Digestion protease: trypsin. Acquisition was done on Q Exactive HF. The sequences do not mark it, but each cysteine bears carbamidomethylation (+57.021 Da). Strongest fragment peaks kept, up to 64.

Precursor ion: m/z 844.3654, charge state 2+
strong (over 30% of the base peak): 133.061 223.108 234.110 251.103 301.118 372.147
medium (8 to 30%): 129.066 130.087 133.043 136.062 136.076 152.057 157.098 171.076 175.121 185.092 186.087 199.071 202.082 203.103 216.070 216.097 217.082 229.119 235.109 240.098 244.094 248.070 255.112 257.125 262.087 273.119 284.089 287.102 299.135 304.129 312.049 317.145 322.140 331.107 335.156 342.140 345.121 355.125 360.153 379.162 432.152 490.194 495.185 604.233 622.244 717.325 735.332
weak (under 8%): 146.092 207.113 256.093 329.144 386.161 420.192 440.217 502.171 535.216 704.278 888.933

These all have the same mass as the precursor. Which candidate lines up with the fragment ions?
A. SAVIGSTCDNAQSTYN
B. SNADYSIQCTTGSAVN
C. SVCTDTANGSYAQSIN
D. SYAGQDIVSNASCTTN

Option: D; peptide: SYAGQDIVSNASCTTN. Matching the b and y ions to the spectrum gives 1 for A, 3 for B, 1 for C and 9 for D.

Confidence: firm, 99%
Ion assignments: 223.11 a2+ | 251.10 b2+ | 133.06 y1+ | 234.11 y2+ | 622.24 b6+ | 273.12 internal SNA | 136.08 imm(Y) | 322.14 b3+ | 186.09 internal GQ | 217.08 y2-NH3+ | 203.10 internal TT | 216.10 y2-H2O+ | 248.07 internal SC | 185.09 internal TT-H2O | 257.13 internal AGQ | 235.11 internal YA | 604.23 b6-H2O+ | 129.07 internal AG | 317.15 y3-H2O+ | 495.19 y4+ | 335.16 y3+ | 133.04 imm(C(cam)) | 304.13 b3-H2O+ | 360.15 internal SNAS | 244.09 internal QD | 262.09 internal CT | 490.19 b5-NH3+ | 717.33 b7-H2O+ | 229.12 internal DI | 735.33 b7+ | 379.16 b4+ | 202.08 internal SN | 207.11 internal YA-CO